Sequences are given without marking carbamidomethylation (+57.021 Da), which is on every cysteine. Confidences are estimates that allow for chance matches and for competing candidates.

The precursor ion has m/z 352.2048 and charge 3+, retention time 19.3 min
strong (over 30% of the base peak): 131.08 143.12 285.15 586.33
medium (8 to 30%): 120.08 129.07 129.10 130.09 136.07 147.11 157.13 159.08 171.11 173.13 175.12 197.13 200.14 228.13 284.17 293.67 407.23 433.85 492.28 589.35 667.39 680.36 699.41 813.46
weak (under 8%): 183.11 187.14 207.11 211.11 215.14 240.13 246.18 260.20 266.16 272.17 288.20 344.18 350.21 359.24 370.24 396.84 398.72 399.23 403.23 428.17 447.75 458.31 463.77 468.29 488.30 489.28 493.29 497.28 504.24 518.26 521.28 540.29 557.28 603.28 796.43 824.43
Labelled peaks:
- b2, 129.07
- y1, 175.12
- y5-NH3²⁺, 285.15
- y5²⁺, 293.67
- y6²⁺, 350.21
- y7-NH3²⁺, 398.72
- y7²⁺, 407.23
- y8²⁺, 463.77
- y4, 489.28
- y9²⁺, 492.28
- y5, 586.33
- y6, 699.41
- y7-NH3, 796.43
- y7, 813.46
Match: AGLNLPAKDR
Certainty: 99%
PTMs: none | Formula: C45H79N15O14 | Theoretical neutral mass: 1053.5931 Da | Explained intensity: 36% | Taxon: Caenorhabditis elegans | Precursor neutral mass: 1053.593 Da | Order not shown by the fragments: A7-D9

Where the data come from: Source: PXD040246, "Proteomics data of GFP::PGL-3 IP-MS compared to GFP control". Sampled organism(s): Caenorhabditis elegans. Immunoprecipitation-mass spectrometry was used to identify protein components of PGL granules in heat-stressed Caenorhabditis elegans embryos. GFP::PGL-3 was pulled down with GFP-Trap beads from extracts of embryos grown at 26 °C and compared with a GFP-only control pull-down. Conditions of this sample: material: embryos; treatment: heat stress (26 °C); extract: GFP-Trap immunoprecipitation. Digestion of the proteins employed trypsin. For these measurements the instrument was Orbitrap Exploris 480 and fragmentation was done by HCD.